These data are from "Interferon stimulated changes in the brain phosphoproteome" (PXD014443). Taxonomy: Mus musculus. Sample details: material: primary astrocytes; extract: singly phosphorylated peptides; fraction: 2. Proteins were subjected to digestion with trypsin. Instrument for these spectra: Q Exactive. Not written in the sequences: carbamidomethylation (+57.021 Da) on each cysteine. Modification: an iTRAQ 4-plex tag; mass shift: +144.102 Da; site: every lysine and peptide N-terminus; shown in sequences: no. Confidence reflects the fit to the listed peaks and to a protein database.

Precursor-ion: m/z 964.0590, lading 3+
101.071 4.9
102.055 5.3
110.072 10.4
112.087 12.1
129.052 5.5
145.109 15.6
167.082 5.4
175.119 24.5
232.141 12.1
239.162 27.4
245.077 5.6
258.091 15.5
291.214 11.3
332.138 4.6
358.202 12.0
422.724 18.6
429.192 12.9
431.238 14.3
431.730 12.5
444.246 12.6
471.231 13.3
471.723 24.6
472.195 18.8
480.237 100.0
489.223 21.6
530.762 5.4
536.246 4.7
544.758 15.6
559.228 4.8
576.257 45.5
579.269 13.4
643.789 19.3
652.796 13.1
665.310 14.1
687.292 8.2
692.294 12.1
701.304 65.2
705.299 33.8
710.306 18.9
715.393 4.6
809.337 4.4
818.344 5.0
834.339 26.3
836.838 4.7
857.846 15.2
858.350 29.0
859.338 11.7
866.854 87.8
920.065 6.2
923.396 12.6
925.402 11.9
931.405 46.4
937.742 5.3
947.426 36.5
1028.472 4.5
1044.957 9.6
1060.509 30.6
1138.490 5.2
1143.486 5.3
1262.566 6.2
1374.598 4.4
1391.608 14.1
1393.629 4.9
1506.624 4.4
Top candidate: EREREDES(+79.97)EDESDILEESPCGR
Est. probability: 90%
Calculated monoisotopic mass: 2889.1730 Da
Precursor mass error: -6.1 ppm
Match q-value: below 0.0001
From protein: Nuclear receptor-binding protein 2 (Nrbp2, Q91V36)
Residues: 13-34
Taxon: Mus musculus
Measured neutral mass: 2889.155 Da
Order not shown by the fragments: E1-R4, E9-D10, S12-D13, P19-C20
Peak assignments:
101.071 4.9 (?)
102.055 5.3 (E immonium)
110.072 10.4 (?)
112.087 12.1 (R-NH3 immonium)
129.052 5.5 (?)
145.109 15.6 (cleaved tag)
167.082 5.4 (?)
175.119 24.5 (y1)
232.141 12.1 (y2)
239.162 27.4 (?)
245.077 5.6 (internal ED)
258.091 15.5 (internal PC)
291.214 11.3 (?)
332.138 4.6 (?)
358.202 12.0 (b4^2)
422.724 18.6 (b5^2)
429.192 12.9 (?)
431.238 14.3 (?)
431.730 12.5 (?)
444.246 12.6 (?)
471.231 13.3 (b6-H2O^2)
471.723 24.6 (b6-NH3^2)
472.195 18.8 (y4-NH3)
480.237 100.0 (b6^2)
489.223 21.6 (y4)
530.762 5.4 (y9^2)
536.246 4.7 (b7-NH3^2)
544.758 15.6 (b7^2)
559.228 4.8 (y5-NH3)
576.257 45.5 (y5)
579.269 13.4 (b8-H3PO4^2)
643.789 19.3 (b9-H3PO4^2)
652.796 13.1 (?)
665.310 14.1 (?)
687.292 8.2 (y6-H2O)
692.294 12.1 (?)
701.304 65.2 (b10-H3PO4^2)
705.299 33.8 (y6)
710.306 18.9 (?)
715.393 4.6 (b4)
809.337 4.4 (b12-H3PO4^2)
818.344 5.0 (y14^2)
834.339 26.3 (y7)
836.838 4.7 (?)
857.846 15.2 (?)
858.350 29.0 (?)
859.338 11.7 (?)
866.854 87.8 (b13-H3PO4^2)
920.065 6.2 (?)
923.396 12.6 (b14-H3PO4^2)
925.402 11.9 (?)
931.405 46.4 (precursor-H3PO4^3)
937.742 5.3 (?)
947.426 36.5 (y8)
1028.472 4.5 (?)
1044.957 9.6 (?)
1060.509 30.6 (y9)
1138.490 5.2 (?)
1143.486 5.3 (?)
1262.566 6.2 (y11)
1374.598 4.4 (?)
1391.608 14.1 (y12)
1393.629 4.9 (?)
1506.624 4.4 (?)